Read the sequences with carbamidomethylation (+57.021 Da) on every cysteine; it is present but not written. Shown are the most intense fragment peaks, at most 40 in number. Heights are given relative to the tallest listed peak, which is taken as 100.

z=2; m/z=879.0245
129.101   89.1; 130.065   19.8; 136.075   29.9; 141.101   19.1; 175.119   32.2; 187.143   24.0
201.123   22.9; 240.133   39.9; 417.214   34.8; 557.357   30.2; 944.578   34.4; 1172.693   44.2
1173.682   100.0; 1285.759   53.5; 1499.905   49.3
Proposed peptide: KETLIDLTIIEILSR
Estimated probability: 0.90
Modified residues: none
Formula: C79H141N19O25
Monoisotopic mass: 1756.0346 Da
Mass error: -0.1 ppm
Bond coverage: 5 of 14
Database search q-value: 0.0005
Assigned peaks: 175.119 (y1), 201.123 (int LS), 240.133 (b2-H2O), 944.578 (y8), 1172.693 (y10), 1285.759 (y11), 1499.905 (y13)

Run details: Sample species: Glycine max. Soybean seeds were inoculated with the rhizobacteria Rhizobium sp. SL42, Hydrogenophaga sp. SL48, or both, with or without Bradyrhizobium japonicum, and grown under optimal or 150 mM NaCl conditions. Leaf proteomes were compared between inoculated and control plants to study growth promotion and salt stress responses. The protease here was trypsin. What were the spectra measured on? Q Exactive HF.